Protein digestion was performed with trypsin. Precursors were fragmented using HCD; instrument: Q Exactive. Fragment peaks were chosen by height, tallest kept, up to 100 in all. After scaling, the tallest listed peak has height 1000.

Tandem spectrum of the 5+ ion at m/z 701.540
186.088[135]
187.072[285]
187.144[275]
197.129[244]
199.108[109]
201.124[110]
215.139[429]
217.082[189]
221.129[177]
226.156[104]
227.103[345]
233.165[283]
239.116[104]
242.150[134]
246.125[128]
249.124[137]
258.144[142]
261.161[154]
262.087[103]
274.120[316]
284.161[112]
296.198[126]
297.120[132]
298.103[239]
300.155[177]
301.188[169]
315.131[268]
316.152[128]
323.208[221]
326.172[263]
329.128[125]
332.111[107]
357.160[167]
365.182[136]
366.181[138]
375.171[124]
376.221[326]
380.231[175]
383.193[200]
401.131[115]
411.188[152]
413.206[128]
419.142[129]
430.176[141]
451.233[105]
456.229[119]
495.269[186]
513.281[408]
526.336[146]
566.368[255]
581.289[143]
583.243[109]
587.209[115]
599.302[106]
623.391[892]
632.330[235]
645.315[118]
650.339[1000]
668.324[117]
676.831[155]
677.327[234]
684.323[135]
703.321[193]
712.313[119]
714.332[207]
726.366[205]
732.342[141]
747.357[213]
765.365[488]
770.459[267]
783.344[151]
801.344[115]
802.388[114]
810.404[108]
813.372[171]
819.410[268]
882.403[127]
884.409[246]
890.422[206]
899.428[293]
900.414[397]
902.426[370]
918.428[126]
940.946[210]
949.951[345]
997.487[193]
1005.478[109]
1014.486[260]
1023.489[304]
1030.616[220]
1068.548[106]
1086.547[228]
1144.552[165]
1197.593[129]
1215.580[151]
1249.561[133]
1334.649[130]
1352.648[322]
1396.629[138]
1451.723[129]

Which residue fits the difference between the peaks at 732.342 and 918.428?
Gap 186.086: tryptophan (W), residue mass 186.079.

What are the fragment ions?
376.221 y3 | 513.281 y4 | 650.339 y5 | 765.365 y6 | 902.426 y7 | 1086.547 y9 | 1215.580 y10 | 1352.648 y11 | 676.831 y11²⁺ | 1451.723 y12 | 726.366 y12²⁺ | 819.410 y14²⁺ | 899.428 y15²⁺ | 949.951 y16²⁺ | 1023.489 y17²⁺ | 1144.552 y19²⁺ | 215.139 b2 | 645.315 b6 | 732.342 b7 | 918.428 b8 | 258.144 y2-NH3 | 495.269 y4-H2O | 632.330 y5-H2O | 747.357 y6-H2O | 884.409 y7-H2O | 1068.548 y9-H2O | 1197.593 y10-H2O | 1334.649 y11-H2O | 810.404 y14-H2O²⁺ | 890.422 y15-H2O²⁺ | 940.946 y16-H2O²⁺ | 1014.486 y17-H2O²⁺ | 197.129 b2-H2O | 296.198 b3-H2O | 714.332 b7-H2O | 900.414 b8-H2O | 187.144 a2 | 186.088 internal-QG | 187.072 internal-GE | 201.124 internal-TV | 217.082 internal-DT | 221.129 internal-FT-CO | 233.165 internal-IF-CO | 239.116 internal-HT | 242.150 internal-LQ | 246.125 internal-SW-CO | 249.124 internal-FT | 261.161 internal-IF | 262.087 internal-TC(+57.02) | 274.120 internal-SW | 297.120 internal-QGE-H2O | 300.155 internal-GEI | 315.131 internal-QGE | 316.152 internal-TVD | 332.111 internal-DTD | 366.181 internal-VHE | 419.142 internal-DTDS | 451.233 internal-HEAL | 677.327 y11²⁺ M+1

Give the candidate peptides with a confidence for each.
{"LTVDTDSWLQGEIFTC(+57.02)SVVHEALHN(+0.98)HHTQK": "near certain, 98%"}

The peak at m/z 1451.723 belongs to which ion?
m/z 1451.723 is labelled y12, which refers to the last 12 residues (VHEALHNHHTQK), charge 1+.

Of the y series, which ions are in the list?
y3, y4, y5, y6, y7, y9, y10, y11, y12, y14, y15, y16, y17 and y19.

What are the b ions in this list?
b2, b6, b7 and b8.

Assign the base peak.
m/z 650.339 is due to y5, that is, the last 5 residues (HHTQK), charge 1+.